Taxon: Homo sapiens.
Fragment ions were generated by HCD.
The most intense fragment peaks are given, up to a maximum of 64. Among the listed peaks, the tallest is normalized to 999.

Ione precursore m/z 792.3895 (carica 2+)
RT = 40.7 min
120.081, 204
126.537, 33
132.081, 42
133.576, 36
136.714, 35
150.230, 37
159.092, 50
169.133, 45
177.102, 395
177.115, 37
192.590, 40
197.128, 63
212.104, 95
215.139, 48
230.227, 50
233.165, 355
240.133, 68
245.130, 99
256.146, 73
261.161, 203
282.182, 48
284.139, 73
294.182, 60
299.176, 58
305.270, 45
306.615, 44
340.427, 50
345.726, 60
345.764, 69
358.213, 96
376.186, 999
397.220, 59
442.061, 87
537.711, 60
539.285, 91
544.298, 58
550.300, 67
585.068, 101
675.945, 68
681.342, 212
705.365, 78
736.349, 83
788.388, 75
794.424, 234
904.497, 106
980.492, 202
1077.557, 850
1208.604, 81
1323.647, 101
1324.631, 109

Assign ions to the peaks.
294.182 [y2 +FK], 550.300 [y5 +NAA], 681.342 [y6 +M], 794.424 [y7 +L], 1077.557 [y9 +PW], 539.285 [y9^2], 1208.604 [y10 +M], 261.161 [b2 +IF], 376.186 [b3 +D], 233.165 [a2], 256.146 [int. PW-CO], 284.139 [int. PW], 120.081 [immonium F], 159.092 [immonium W]

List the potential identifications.
IFDMPWLMNAAFK
ID confidence: 99%

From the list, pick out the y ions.
y2, y5, y6, y7, y9 and y10.

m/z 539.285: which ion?
The signal at m/z 539.285 corresponds to y9^2, namely the last 9 residues (PWLMNAAFK), charge 2+.